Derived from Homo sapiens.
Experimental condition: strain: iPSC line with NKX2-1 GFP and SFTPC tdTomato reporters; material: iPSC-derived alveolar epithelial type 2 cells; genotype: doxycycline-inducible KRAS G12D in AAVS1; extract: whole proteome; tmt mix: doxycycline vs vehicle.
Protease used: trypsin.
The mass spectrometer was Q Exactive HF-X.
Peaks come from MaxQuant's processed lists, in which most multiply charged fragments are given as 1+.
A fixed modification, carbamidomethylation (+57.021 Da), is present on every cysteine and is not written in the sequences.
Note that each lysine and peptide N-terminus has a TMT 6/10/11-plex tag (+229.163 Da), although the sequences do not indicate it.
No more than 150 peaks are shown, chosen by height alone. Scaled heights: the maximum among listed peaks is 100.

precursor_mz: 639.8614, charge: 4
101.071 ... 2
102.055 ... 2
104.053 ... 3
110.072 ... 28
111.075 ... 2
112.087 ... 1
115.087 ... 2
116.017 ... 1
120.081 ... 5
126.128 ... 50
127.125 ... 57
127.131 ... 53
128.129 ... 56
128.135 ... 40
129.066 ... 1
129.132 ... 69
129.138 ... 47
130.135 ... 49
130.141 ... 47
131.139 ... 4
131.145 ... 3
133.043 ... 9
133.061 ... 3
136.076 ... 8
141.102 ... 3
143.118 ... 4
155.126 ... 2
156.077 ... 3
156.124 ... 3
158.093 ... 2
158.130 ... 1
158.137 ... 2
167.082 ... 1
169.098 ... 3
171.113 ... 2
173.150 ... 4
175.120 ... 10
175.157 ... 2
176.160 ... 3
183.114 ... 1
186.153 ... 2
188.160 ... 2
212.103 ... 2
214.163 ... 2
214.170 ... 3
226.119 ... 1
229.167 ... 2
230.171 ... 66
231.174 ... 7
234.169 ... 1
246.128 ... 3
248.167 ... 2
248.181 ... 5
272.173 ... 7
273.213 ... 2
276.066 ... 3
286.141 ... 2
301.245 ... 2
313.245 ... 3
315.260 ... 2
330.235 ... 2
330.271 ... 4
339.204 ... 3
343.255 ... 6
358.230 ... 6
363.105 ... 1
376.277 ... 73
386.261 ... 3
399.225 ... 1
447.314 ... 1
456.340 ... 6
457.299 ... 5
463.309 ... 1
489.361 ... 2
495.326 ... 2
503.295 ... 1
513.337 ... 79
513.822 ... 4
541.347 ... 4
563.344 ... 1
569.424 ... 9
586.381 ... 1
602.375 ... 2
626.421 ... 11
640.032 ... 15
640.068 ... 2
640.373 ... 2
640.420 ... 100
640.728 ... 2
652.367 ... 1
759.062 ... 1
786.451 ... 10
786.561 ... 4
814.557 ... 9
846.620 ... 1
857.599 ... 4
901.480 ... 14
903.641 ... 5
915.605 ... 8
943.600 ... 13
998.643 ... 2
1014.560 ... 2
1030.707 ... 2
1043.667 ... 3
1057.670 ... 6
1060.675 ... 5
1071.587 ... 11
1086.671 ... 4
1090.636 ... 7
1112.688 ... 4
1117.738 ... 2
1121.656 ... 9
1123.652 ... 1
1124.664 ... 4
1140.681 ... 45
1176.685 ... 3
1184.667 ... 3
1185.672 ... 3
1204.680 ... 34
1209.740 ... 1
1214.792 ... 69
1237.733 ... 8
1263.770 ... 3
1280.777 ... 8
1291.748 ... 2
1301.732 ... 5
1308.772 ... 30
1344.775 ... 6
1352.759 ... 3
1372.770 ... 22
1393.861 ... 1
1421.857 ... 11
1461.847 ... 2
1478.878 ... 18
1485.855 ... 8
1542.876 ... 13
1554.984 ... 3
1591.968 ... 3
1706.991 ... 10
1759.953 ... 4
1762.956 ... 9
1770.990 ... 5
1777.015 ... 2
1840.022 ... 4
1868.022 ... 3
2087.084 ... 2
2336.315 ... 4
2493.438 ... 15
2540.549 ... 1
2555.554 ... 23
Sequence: QVKEM[+15.9949]NPALGIDCLHK
Posterior probability: 99%
Alternatives: none
Molecular formula: C103[13C]12H193N26[15N]3O31S2
Mass error: -0.3 ppm
Explained intensity: 69%
Backbone bonds with an ion: 15 of 15
Protein match: T-complex protein 1 subunit epsilon (CCT5, P48643)
Protein positions: 481-496
Taxon: Homo sapiens
Measured neutral mass: 2555.416 Da
Annotation: {"101.07": "Imm-Q", "102.06": "Imm-E", "104.05": "Imm-M", "110.07": "Imm-H", "111.08": "Imm-H M+1", "126.13": "reporter", "127.13": "reporter", "127.13": "reporter", "128.13": "reporter", "128.14": "reporter", "129.13": "reporter", "129.14": "reporter", "130.14": "reporter", "130.14": "reporter", "131.14": "reporter", "131.15": "reporter", "133.04": "Imm-C(cam)", "230.17": "cleaved tag", "231.17": "cleaved tag M+1", "286.14": "internal GID", "330.24": "a1", "339.20": "internal PALG", "358.23": "b1", "376.28": "y1", "399.23": "internal LGID", "457.30": "b2", "495.33": "y2-H2O", "513.34": "y2", "586.38": "internal VKE", "626.42": "y3", "786.45": "y4", "786.56": "a3", "814.56": "b3", "901.48": "y5", "915.61": "a4", "943.60": "b4", "1014.56": "y6", "1071.59": "y7", "1090.64": "b5", "1140.68": "b6-CH4SO", "1176.69": "a6", "1184.67": "y8", "1185.67": "y8 M+1", "1204.68": "b6", "1237.73": "b7-CH4SO", "1301.73": "b7", "1308.77": "b8-CH4SO", "1344.78": "a8", "1352.76": "y10", "1372.77": "b8", "1421.86": "b9-CH4SO", "1478.88": "b10-CH4SO", "1485.86": "b9", "1542.88": "b10", "1591.97": "b11-CH4SO", "1706.99": "b12-CH4SO", "1770.99": "b12"}